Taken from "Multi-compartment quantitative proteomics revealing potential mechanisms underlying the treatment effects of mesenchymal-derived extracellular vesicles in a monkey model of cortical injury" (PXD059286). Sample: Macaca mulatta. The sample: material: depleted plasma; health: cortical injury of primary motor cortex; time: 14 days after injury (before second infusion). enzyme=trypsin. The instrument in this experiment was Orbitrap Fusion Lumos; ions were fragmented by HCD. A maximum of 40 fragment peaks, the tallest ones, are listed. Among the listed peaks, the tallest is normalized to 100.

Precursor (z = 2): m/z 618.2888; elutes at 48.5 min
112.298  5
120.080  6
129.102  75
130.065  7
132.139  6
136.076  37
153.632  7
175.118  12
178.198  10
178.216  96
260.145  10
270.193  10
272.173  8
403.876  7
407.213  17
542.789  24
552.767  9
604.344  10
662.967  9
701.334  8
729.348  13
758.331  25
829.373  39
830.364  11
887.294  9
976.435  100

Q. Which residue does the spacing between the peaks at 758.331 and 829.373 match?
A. Between the peaks lies a gap of 71.042, matching alanine (A), for which the residue mass is 71.037.

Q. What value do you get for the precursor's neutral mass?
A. The calculation (m/z − 1.00728) × 2 returns 1234.563 Da.

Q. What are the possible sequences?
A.
1. MKFAC[Carbamidomethyl]YYPR, 99%

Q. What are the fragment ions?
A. 175.12 y1, 272.17 y2, 758.33 y5, 829.37 y6, 976.44 y7, 552.77 y8++, 260.15 b2, 407.21 b3, 120.08 immonium F, 136.08 immonium Y

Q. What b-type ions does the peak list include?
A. b2 and b3.